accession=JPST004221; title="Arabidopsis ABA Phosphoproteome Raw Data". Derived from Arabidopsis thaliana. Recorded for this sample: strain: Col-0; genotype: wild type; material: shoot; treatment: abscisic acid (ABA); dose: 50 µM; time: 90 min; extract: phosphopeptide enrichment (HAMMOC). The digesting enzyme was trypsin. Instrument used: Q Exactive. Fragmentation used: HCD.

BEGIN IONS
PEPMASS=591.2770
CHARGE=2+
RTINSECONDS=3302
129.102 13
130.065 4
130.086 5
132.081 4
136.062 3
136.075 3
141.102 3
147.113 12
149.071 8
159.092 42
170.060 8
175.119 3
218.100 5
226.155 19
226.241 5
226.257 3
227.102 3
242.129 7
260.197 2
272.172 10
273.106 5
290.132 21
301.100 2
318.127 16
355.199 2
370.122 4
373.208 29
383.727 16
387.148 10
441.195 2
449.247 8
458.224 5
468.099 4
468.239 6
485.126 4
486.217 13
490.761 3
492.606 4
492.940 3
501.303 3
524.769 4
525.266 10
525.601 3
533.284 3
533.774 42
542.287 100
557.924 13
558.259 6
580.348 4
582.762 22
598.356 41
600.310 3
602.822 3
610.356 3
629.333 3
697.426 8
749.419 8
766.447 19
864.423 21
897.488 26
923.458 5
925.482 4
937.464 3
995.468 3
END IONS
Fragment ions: 542.287 -> precursor-98^2+ | 159.092 -> imm W | 598.356 -> y5 | 373.208 -> y3 | 897.488 -> y8-98 | 582.762 -> precursor-17^2+ | 290.132 -> a2 | 864.423 -> y7 | 766.447 -> y7-98 | 226.155 -> internal-PK | 318.127 -> b2 | 383.727 -> y7-98^2+ | 129.102 -> y1-18 | 486.217 -> b4-98 | 147.113 -> y1 | 387.148 -> b3-98 | 697.426 -> y6 | 449.247 -> y8-98^2+ | 130.086 -> y1-17 | 485.126 -> b3 | 580.348 -> y5-18 | 501.303 -> y4 | 937.464 -> b8-98 | 995.468 -> y8 | 227.102 -> internal-PE | 355.199 -> y3-18
What it could be:
1. WMS[+79.9663]VPKPEK, probability 0.99
Molecular formula: C51H81N12O16PS; Calculated mass: 1180.5352 Da; Matched intensity: 68%; Cleavages seen: 7 of 8; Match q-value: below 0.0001